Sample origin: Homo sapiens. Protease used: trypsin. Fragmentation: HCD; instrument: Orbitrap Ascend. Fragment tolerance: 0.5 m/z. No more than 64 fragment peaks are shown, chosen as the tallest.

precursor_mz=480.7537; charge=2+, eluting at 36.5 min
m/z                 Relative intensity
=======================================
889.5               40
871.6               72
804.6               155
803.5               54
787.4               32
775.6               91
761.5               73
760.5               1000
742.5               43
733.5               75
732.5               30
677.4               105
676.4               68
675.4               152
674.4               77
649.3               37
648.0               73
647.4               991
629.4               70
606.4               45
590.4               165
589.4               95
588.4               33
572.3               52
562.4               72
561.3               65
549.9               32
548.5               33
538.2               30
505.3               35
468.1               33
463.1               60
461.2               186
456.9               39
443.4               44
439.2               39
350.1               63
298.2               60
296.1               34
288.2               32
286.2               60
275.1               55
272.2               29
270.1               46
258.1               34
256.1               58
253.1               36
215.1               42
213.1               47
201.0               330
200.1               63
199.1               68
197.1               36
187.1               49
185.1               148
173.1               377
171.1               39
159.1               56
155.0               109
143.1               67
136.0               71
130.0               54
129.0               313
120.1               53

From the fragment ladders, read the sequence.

For the precursor at m/z 480.7537 in charge state 2+, the neutral mass is 959.493 Da.

y ions read from the C-terminal end; the starting point is water plus a proton (19.018):
y? 185.1: +166.1 = a gap, left open
y? 298.2: +113.1 = L/I
y? 461.2: +163.0 = Y
y? 590.4: +129.2 = E
y? 647.4: +57.0 = G
y? 760.5: +113.1 = L/I
y? 889.5: +129.0 = E
Gap between the last y ion and the whole peptide (MH+): 71.0 = A

What the steps support is AELGEYL[gap 166.1]; they leave the rest open. Any L could be I.

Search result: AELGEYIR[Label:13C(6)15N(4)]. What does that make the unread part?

166.1 = R[Label:13C(6)15N(4)] (calculated 166.109)
Whole peptide: calculated 959.495 Da, measured 959.493.

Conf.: very strong
Fragment matches:
760.5,y6
647.4,y5
173.1,a2
201.0,b2
461.2,y3
590.4,y4
185.1,y1
761.5,y6 iso1
871.6,y7-18
136.0,imm(Y)
629.4,y5-18
286.2,a3
298.2,y2
572.3,y4-18
443.4,y3-18
742.5,y6-18
889.5,y7